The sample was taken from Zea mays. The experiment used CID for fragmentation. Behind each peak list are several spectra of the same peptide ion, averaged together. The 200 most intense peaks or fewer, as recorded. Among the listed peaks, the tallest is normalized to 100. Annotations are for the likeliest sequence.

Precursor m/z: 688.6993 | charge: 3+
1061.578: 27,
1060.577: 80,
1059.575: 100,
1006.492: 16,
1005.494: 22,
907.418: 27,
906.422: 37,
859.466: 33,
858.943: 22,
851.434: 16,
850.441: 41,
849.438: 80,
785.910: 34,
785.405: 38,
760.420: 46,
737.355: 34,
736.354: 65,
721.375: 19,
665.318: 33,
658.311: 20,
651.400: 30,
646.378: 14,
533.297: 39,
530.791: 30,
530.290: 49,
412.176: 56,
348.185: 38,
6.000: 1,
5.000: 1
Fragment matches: y6 665.32, y7 736.35, y8 849.44, y10 1059.58, y10 2+ 530.29, y15 2+ 785.41, y16 2+ 858.94, b3 348.19, b8 906.42, b9 1005.49, int PGEQ 412.18, y10 2+ iso1 530.79, y7 iso1 737.36, y15 2+ iso1 785.91, y8 iso1 850.44, y8 iso2 851.43, b8 iso1 907.42, b9 iso1 1006.49, y10 iso1 1060.58, y10 iso2 1061.58
ID: SFLFPGEQVPILAC[Carbamidomethyl]LSASK
Match confidence: very likely, 90%
Mods: carbamidomethylation on C14
Intensity explained: 81%
Cleavages seen: 7 of 18
Stretches of unproven order: S1-L3, P5-Q8, P10-I11, C14-K19